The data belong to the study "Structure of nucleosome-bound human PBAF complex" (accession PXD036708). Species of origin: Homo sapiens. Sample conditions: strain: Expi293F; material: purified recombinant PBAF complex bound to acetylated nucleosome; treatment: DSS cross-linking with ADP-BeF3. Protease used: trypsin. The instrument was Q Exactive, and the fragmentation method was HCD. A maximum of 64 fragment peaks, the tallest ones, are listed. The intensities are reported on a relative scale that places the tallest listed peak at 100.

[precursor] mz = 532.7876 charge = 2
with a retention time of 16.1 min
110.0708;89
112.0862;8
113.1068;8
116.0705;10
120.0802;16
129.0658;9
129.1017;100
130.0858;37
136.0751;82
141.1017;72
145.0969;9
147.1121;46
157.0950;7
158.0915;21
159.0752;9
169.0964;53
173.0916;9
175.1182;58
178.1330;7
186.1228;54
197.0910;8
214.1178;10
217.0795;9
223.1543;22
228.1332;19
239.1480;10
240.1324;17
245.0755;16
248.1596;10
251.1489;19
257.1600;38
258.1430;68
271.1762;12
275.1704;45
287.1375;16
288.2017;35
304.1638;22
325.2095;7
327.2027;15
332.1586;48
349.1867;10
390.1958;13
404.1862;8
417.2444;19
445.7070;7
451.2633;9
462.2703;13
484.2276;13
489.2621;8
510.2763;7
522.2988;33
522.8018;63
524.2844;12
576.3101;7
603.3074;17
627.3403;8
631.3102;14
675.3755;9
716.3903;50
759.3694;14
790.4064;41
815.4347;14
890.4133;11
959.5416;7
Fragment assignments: y1+ = 147.11, y2+ = 275.17, y3+ = 390.20, y4+ = 489.26, y5+ = 603.31, y6+ = 716.39, b2+ = 349.19, b3+ = 462.27, b4+ = 576.31, b5+ = 675.38, b6+ = 790.41, y1-H2O+ = 129.10, y1-NH3+ = 130.09, y2-H2O+ = 257.16, y2-NH3+ = 258.14, b2-NH3+ = 332.16, internal-LNV = 327.20, imm. Y = 136.08
Best match: [Carbamidomethyl]-YKLNVDQK - about even or YK[Carbamidomethyl]LNVDQK - about even
Too few site-determining ions to place the modification firmly.